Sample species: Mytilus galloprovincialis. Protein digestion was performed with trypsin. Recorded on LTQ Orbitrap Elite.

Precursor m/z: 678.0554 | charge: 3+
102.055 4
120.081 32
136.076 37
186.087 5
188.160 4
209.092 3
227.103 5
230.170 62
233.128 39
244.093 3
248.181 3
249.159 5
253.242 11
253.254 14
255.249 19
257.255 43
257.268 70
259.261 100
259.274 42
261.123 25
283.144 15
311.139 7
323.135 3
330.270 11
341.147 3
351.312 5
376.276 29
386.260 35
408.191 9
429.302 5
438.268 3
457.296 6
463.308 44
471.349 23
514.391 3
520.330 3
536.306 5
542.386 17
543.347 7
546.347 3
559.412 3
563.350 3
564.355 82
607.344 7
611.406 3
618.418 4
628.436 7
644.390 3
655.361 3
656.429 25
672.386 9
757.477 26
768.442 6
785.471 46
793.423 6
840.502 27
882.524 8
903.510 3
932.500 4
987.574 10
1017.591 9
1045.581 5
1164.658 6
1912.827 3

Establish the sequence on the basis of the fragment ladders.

Converting the precursor at m/z 678.0554 (3+) to neutral mass gives 2031.144 Da.

The y-ion series, read from the C-terminus, with a start of 19.018 (water plus a proton):
y1 376.276: +357.258 = K(+229.16)
y2 463.308: +87.032 = S
y3 564.355: +101.047 = T
y5 840.502: +276.147 = maybe L/I + Y; order not shown
y6 987.574: +147.072 = F
MH+ minus the last y ion: 1044.58 = a gap, not read here

In the b series, reading runs from the N-terminus and begins at a proton (1.007):
b2 471.349: +470.342 = maybe K(+229.16) + L/I; order not shown
b3 542.386: +71.037 = A
b4 656.429: +114.043 = N
b5 785.471: +129.042 = E
b6 882.524: +97.053 = P
b7 1045.581: +163.057 = Y

Result: {470.342}ANEPYF{276.147}TSK(tmt), incomplete where a mass is shown.

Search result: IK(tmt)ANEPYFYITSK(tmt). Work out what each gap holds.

470.342 = IK(tmt) (calculated 470.342)
276.147 = YI (calculated 276.147)
Total: 2031.145 Da calculated, 2031.144 Da from the precursor.

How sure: 99%
Explained peaks: 564.355 -> y3; 230.170 -> intact tag; 785.471 -> b5; 463.308 -> y2; 136.076 -> imm Y; 120.081 -> imm F; 376.276 -> y1; 840.502 -> y5; 757.477 -> a5; 656.429 -> b4; 471.349 -> b2; 542.386 -> b3; 987.574 -> y6; 672.386 -> p-NH3^3; 408.191 -> internal-PYF; 1017.591 -> a7; 882.524 -> b6; 628.436 -> a4; 543.347 -> internal-K(tmt)AN; 768.442 -> b5-NH3; 1045.581 -> b7; 102.055 -> imm E; 514.391 -> a3; 341.147 -> internal-NEP; 323.135 -> internal-NEP-H2O; 546.347 -> y3-H2O